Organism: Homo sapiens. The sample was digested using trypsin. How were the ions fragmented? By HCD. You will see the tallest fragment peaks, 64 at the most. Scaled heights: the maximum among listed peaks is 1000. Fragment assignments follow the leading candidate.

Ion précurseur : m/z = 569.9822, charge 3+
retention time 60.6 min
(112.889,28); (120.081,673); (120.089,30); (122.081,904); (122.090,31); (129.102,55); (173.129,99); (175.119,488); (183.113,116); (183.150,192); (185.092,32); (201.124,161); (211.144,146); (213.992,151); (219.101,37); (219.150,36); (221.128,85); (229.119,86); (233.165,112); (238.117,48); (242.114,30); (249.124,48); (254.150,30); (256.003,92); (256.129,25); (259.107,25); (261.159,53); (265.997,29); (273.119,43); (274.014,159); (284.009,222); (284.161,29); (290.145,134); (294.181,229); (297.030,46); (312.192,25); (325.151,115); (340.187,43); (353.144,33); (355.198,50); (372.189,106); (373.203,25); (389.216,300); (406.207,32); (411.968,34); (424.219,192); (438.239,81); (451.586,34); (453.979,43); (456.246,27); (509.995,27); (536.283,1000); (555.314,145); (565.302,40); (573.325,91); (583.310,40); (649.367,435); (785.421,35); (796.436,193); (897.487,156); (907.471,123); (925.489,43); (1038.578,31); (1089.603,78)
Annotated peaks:
120.081,imm(F)
173.129,internal-TV-CO
175.119,y1
183.113,internal-TV-H2O
183.150,internal-PL-CO
201.124,internal-TV
211.144,internal-PL
221.128,internal-TF-CO
233.165,internal-FL-CO
249.124,internal-TF
261.159,internal-FL
273.119,y2-NH3
290.145,y2
294.181,internal-PLT-H2O
312.192,internal-PLT
372.189,y3-NH3
389.216,y3
536.283,y4
583.310,b6-H2O
649.367,y5
796.436,y6
897.487,y7
1089.603,y9-H2O
Proposed sequence: (ac)-LSASTVPLTFLFVDR
Est. probability: 99%
Elemental formula: C80H126N18O23
Theoretical neutral mass: 1706.9243 Da
Share of listed intensity explained: 59%
Bonds covered: 7 of 14
Protein's organism: Homo sapiens